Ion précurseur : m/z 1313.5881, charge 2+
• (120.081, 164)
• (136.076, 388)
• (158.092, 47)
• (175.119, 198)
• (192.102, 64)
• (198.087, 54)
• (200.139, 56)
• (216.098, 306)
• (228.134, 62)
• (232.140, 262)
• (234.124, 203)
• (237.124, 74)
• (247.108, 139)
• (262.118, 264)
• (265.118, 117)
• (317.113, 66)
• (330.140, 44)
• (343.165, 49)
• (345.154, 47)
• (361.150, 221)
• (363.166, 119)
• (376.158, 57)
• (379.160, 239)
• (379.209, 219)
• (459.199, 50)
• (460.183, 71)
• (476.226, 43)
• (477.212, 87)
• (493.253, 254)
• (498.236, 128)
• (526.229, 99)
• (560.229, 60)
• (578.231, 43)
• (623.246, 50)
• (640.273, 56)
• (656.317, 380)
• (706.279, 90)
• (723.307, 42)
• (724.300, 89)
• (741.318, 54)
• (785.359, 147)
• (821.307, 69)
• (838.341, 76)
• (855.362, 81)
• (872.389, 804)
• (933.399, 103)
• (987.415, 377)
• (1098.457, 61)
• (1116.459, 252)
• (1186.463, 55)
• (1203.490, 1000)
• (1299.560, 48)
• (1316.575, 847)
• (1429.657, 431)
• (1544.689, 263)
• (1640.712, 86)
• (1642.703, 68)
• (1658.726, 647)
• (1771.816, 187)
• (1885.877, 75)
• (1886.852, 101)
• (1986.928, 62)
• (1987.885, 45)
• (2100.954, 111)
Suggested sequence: YTNFNTNINDILSEDSEYNFGR
Match confidence: almost certain, 99%
Next best: none in contention
Modifications: none
Formula: C114H164N30O42
Mass error: -0.1 ppm
Intensity explained: 90%
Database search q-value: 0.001
Protein match: UDP-glucose:glycoprotein glucosyltransferase (LOC118262403, A0A9R0CUB4)
Organism: Spodoptera frugiperda
Precursor neutral mass: 2625.162 Da
Order taken from the database: Y1-T2
Peaks accounted for: [(120.081, "imm F"), (136.076, "imm Y"), (158.092, "y1-NH3"), (175.119, "y1"), (198.087, "int. TN-H2O"), (200.139, "int. NI-CO"), (216.098, "int. TN"), (228.134, "int. NI"), (232.140, "y2"), (234.124, "int. NF-CO"), (237.124, "a2"), (247.108, "b2-H2O"), (262.118, "int. NF"), (265.118, "b2"), (330.140, "int. NTN"), (345.154, "int. TNF-H2O"), (361.150, "b3-H2O"), (363.166, "int. TNF"), (379.160, "b3"), (379.209, "y3"), (476.226, "y4-NH3"), (477.212, "int. TNFN"), (493.253, "y4"), (498.236, "a4"), (526.229, "b4"), (623.246, "b5-NH3"), (640.273, "b5"), (656.317, "y5"), (723.307, "b6-H2O"), (724.300, "b6-NH3"), (741.318, "b6"), (785.359, "y6"), (838.341, "b7-NH3"), (855.362, "b7"), (872.389, "y7"), (987.415, "y8"), (1098.457, "y9-H2O"), (1116.459, "y9"), (1186.463, "y10-NH3"), (1203.490, "y10"), (1299.560, "y11-NH3"), (1316.575, "y11"), (1429.657, "y12"), (1544.689, "y13"), (1640.712, "y14-H2O"), (1658.726, "y14"), (1771.816, "y15"), (2100.954, "y18")]

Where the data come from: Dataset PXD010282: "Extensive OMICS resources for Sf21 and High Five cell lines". The study's record names Spodoptera frugiperda and Trichoplusia ni. Recorded for this sample: strain: Sf21; material: cells; extract: tryptic peptides, high pH reversed-phase prefractionated; method: MaxQuant Andromeda peak list, HCD FTMS. The proteins were cleaved with trypsin. Multiply charged fragments may be listed at their singly charged m/z, since the data were charge-deconvoluted.